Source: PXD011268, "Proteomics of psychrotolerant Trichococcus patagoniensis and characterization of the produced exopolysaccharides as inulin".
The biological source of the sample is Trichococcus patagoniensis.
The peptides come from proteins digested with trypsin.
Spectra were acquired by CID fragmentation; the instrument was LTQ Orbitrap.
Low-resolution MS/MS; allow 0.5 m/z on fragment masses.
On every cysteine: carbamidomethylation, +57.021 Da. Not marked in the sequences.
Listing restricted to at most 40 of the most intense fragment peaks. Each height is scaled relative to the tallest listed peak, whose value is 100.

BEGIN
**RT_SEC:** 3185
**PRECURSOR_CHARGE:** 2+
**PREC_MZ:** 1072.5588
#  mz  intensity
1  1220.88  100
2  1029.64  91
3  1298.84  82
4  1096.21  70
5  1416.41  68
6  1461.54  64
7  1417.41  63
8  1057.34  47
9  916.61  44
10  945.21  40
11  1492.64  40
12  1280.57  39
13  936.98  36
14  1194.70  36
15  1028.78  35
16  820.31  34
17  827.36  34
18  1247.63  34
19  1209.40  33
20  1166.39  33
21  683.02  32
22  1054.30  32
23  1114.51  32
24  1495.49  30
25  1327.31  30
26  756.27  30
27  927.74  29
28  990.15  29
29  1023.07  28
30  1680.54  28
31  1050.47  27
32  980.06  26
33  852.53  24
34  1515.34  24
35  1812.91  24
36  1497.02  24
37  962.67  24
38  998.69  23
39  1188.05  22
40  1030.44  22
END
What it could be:
1. [-17.0265]-QLDFPVYALGTEANPVDIAK, highly likely
PTMs: cyclisation to pyroglutamate on the N-terminus | Chemical formula: C99H150N22O31 | Matched intensity: 22% | Bond coverage: 6 of 19 | Source protein: Signal recognition particle protein (ffh, A0A2T5IAF9) | Residues: 155-174 | Species: Trichococcus patagoniensis | Observed mass: 2143.103 Da | Order taken from the database: Q1-V6, A8-L9, T11-E12, N14-K20
Ion assignments: [(683.02, "b6"), (756.27, "y7"), (827.36, "y8"), (1057.34, "y10"), (1114.51, "y11"), (1298.84, "y13"), (1461.54, "y14"), (1680.54, "b16-H2O")]